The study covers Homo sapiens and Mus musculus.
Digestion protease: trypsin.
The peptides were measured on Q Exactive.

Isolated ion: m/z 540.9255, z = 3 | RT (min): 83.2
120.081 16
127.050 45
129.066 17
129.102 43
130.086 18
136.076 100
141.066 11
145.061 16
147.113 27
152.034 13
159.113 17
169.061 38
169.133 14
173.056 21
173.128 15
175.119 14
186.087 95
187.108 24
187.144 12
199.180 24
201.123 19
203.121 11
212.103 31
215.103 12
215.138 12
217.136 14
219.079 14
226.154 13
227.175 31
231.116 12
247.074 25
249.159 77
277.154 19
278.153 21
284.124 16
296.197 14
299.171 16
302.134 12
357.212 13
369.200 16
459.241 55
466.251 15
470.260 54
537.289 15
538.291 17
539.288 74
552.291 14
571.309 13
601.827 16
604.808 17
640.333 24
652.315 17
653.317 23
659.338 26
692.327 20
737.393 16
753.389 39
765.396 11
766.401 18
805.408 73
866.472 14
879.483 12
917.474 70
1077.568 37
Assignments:
m/z 129.102: y1-H2O
m/z 130.086: y1-NH3
m/z 145.061: a2
m/z 147.113: y1
m/z 173.056: b2
m/z 278.153: y2
m/z 459.241: y8 2+
m/z 552.291: y10 2+
m/z 601.827: y11 2+
m/z 659.338: y12 2+
m/z 692.327: y6
m/z 917.474: y8
Best hit: GDMDVSVPKVEGEMK (99%)
Modifications: none
Molecular formula: C67H113N17O25S2
Theoretical neutral mass: 1619.7535 Da
Error: +0.7 ppm
Intensity explained: 21%
Backbone bonds with an ion: 8 of 14
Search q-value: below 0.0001
Source protein: Neuroblast differentiation-associated protein AHNAK (AHNAK, Q09666)
Taxon: Homo sapiens
Measured neutral mass: 1619.755 Da
Order not fixed by the main ion series: G1-D2, S6-V7, P8-K9, V10-E13
Likely co-fragmented peptide: GQILMPNIGYGSNKK, 3+, precursor 540.62. Ions: b2 186.087, b3 299.171, y7 753.389, y8 866.472, y10 1077.568